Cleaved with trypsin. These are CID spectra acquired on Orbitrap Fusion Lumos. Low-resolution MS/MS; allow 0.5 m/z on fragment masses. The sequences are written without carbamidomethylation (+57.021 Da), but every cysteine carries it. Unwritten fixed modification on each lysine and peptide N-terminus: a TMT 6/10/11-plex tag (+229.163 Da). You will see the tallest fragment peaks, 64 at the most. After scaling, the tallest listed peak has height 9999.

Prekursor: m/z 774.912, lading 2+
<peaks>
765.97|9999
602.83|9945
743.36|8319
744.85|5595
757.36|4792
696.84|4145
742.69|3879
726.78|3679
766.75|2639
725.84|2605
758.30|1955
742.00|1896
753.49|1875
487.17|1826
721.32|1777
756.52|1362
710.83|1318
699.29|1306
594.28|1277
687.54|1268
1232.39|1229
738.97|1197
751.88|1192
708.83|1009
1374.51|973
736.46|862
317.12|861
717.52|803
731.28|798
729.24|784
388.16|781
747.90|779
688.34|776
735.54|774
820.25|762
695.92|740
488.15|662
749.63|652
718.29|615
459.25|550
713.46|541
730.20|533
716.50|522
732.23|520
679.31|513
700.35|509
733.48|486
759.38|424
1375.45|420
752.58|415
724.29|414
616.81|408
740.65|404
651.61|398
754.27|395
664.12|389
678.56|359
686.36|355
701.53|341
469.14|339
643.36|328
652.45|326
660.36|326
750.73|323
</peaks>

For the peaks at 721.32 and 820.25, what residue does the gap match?
The step is 98.93; valine (V) has residue mass 99.07 and matches it.

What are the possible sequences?
DNNRVGFAEAAR (almost certain, 98%)

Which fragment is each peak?
mz,ion
317.12,y3 or a1
459.25,b2
602.83,y11^2+
664.12,y6
721.32,y7
729.24,b4
765.97,precursor-H2O^2+
820.25,y8
1232.39,b9
1374.51,b11
1375.45,b11 iso1

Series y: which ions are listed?
y6, y7, y8 and y11.

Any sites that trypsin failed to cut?
1 (after R4).

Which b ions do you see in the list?
b2, b4, b9 and b11.